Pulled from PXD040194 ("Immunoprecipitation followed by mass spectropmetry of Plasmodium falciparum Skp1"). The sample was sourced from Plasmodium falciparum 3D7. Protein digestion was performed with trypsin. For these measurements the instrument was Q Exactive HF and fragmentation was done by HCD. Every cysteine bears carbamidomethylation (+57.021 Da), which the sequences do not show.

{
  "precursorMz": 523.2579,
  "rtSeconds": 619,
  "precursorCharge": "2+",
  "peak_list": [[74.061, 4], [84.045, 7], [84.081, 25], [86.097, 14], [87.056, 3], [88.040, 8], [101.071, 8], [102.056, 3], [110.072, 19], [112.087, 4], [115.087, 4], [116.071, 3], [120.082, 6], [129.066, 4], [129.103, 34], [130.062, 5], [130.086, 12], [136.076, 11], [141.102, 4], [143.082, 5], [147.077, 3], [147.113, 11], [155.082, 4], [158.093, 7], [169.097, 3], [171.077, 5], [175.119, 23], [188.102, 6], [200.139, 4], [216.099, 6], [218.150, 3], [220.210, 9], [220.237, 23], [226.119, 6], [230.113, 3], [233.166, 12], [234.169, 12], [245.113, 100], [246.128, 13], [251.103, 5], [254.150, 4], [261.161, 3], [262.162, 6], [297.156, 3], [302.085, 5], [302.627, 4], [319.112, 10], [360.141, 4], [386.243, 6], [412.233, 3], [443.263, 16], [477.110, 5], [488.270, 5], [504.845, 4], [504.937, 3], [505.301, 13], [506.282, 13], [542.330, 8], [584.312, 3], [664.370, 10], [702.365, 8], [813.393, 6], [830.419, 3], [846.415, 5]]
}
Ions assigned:
74.061 → immonium T
84.045 → immonium Q-NH3
84.081 → immonium K-NH3
87.056 → a1
101.071 → immonium Q
129.103 → y1-H2O
130.086 → y1-NH3
147.113 → y1
188.102 → a2
200.139 → y2-H2O
216.099 → b2
218.150 → y2
386.243 → y4
443.263 → y5
542.330 → y6
702.365 → y7
813.393 → y8-NH3
830.419 → y8
Call: NTQCVGPAAK
Certainty: probable, 90%
Modifications: only the fixed ones
Elemental formula: C42H72N14O15S
Monoisotopic mass: 1044.5022 Da
Error: -0.9 ppm
Intensity explained: 29%
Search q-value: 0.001
Protein match: Rifin (PF3D7_0700200, A0A143ZVW0)
Protein positions: 224-233
Species: Plasmodium falciparum
Measured neutral mass: 1044.501 Da
Residues whose order the peaks leave open: N1-T2, P7-A8